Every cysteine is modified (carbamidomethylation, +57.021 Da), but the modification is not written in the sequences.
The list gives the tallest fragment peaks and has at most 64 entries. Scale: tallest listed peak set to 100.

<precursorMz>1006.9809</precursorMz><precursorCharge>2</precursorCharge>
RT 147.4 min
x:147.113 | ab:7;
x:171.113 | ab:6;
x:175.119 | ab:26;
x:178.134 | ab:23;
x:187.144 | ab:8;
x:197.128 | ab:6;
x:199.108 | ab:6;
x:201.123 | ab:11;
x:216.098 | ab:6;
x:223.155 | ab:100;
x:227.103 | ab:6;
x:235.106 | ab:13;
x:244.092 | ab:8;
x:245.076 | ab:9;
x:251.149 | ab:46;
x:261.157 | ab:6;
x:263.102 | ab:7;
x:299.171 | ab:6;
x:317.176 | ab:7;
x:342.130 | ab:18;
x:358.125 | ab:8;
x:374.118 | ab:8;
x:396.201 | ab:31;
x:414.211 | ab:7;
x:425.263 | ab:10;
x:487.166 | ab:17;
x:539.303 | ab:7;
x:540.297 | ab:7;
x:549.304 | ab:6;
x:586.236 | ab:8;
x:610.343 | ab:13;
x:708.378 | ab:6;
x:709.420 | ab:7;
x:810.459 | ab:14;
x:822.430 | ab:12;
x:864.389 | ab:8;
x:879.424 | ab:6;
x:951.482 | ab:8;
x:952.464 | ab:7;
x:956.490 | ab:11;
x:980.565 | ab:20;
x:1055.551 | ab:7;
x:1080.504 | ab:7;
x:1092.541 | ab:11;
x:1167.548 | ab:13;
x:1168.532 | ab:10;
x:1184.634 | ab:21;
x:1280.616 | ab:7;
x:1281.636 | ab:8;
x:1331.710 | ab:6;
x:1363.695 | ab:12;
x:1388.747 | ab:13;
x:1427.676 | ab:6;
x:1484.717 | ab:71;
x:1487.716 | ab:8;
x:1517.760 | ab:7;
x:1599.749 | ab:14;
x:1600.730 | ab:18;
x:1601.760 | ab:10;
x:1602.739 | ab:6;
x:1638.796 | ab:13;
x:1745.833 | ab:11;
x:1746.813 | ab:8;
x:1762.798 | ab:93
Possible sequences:
- HIYN[Deamidated]GFLSEENAYLWR	confident, 98%
Chemical formula: C94H129N23O27 | Intensity explained: 53% | From protein: Phosphate carrier protein, mitochondrial (G4V6T6) | Position in protein: 96-111 | Species: Schistosoma mansoni | Stretches of unproven order: H1-I2, A12-W15
Annotated peaks:
ion	m/z
y1	175.119
int. LS	201.123
int. EN-CO	216.098
a2	223.155
int. AY	235.106
int. EN	244.092
b2	251.149
int. FL	261.157
b3-H2O	396.201
b3	414.211
y5	708.378
y6	822.430
y7	951.482
y8	1080.504
y9	1167.548
y10	1280.616
y11	1427.676
y12	1484.717
y13	1599.749
y14	1762.798

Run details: Sample from Schistosoma mansoni. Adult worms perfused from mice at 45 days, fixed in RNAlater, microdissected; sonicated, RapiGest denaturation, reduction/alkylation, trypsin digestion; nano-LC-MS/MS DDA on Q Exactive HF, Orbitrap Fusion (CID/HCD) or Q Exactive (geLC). Experimental condition: material: male head; time: adult, 45 days after mouse infection; sex: male. Digestion protease: trypsin.